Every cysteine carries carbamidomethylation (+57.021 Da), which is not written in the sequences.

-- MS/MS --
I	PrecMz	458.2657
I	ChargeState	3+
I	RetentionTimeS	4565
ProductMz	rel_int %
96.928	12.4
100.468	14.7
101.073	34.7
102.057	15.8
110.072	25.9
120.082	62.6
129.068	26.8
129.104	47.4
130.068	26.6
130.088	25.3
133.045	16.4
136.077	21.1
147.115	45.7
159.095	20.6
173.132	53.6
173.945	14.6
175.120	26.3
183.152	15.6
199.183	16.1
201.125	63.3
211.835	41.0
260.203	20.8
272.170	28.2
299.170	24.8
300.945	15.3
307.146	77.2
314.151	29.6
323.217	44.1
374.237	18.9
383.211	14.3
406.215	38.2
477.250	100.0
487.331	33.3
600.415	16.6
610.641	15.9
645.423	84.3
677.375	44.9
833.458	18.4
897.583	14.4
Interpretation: GANAILGVSLAVCK
Certainty: 0.99
PTMs: only the fixed ones
Matched intensity: 40%
Backbone bonds with an ion: 8 of 13
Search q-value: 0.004
Measured neutral mass: 1371.775 Da
Specificity: one end was not made by the enzyme
Residues the ladder does not order: G1-A2, N3-A4, G7-V8, S9-L10
Peak labels:
a2 101.07
b2 129.07
y1-H2O 129.10
y1-NH3 130.09
imm. C(cam) 133.05
y1 147.12
y2 307.15
b4 314.15
y3 406.22
y4 477.25
y6 677.38
y8 833.46

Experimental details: The sample was prepared from Homo sapiens. Proteins were subjected to digestion with trypsin. Measured on Q Exactive (HCD).